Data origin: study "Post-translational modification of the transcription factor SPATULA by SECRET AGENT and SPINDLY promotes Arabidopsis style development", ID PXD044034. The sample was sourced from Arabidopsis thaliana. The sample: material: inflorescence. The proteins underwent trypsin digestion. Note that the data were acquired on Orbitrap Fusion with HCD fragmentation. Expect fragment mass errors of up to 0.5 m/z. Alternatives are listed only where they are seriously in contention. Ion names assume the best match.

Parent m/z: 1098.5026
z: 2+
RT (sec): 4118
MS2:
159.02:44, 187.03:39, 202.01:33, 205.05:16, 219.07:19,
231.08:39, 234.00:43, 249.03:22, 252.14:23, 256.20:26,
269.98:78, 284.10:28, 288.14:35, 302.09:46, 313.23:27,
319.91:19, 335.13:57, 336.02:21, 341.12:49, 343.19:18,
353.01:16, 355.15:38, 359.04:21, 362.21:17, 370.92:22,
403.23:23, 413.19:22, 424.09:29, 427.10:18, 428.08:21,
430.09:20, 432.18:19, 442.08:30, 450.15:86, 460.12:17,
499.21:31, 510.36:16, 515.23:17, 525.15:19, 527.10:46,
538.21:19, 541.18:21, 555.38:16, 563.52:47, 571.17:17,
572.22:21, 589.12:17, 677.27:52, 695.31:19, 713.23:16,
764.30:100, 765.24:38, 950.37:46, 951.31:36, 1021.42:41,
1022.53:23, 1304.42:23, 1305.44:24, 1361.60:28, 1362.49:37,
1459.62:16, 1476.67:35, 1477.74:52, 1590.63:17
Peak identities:
y2+: 234.00
y3+: 335.13
y4+: 450.15
y6+: 677.27
y7+: 764.30
y8+: 950.37
y9+: 1021.42
y11+: 1304.42
y12+: 1361.60
y13+: 1476.67
b2+: 187.03
b3+: 288.14
b4+: 359.04
y4-H2O+: 432.18
y13-NH3+: 1459.62
b3-H2O+: 269.98
b4-H2O+: 341.12
b6-H2O+: 589.12
y7+ M+1: 765.24
y8+ M+1: 951.31
y9+ M+1: 1022.53
Ranked matches:
1. GETAM[+15.9949]TIN[+0.9840]GPWAWSNIDTSK 95%
Mods: oxidation on M5 and deamidation on N8
Elemental formula: C95H142N24O34S
Precursor mass error: +3.0 ppm
Cleavages seen: 13 of 19
Protein's organism: Escherichia coli
Neutral mass: 2194.991 Da
Order taken from the database: G1-E2, M5-I7, P10-W11, N15-I16, S19-K20